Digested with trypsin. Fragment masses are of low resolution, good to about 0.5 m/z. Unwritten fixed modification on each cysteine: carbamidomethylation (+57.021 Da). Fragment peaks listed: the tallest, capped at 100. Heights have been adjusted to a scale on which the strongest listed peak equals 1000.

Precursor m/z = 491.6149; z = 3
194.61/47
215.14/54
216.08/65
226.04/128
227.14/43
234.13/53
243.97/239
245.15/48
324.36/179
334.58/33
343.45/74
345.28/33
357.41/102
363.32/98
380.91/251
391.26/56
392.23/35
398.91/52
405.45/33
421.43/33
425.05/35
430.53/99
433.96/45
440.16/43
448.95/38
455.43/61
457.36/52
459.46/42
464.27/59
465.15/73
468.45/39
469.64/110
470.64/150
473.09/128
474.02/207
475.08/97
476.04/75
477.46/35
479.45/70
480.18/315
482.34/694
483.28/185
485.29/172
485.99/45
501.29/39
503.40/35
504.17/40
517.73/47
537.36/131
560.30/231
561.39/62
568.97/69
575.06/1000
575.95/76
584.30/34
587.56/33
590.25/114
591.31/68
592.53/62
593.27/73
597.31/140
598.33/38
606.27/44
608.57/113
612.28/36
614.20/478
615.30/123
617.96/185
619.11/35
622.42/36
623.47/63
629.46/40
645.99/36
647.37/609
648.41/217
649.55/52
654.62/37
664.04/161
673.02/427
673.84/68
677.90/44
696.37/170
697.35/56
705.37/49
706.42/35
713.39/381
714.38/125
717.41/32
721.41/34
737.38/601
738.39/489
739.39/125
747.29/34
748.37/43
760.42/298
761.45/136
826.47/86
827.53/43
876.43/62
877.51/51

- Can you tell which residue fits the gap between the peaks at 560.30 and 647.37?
  A difference of 87.07 is observed; it matches serine (S), residue mass 87.03.

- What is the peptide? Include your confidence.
  KELNEVLSGDKIK
Match probability: 0.99

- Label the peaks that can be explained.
  324.36 y6^2
357.41 b6^2
380.91 y7^2
430.53 y8^2
485.29 b4
503.40 y4
560.30 y5
561.39 y5 M+1
597.31 b5-NH3
608.57 y11^2
614.20 b5
615.30 b5 M+1
647.37 y6
648.41 y6 M+1
664.04 b12^2 or y12-H2O^2
673.02 y12^2
696.37 b6-NH3
697.35 b6-NH3 M+1
713.39 b6
714.38 b6 M+1
760.42 y7
761.45 y7 M+1
826.47 b7
827.53 b7 M+1

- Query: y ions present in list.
  y4, y5, y6, y7, y8, y11 and y12.

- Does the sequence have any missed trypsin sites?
  The chain stayed uncut after K1 and K11, which makes 2.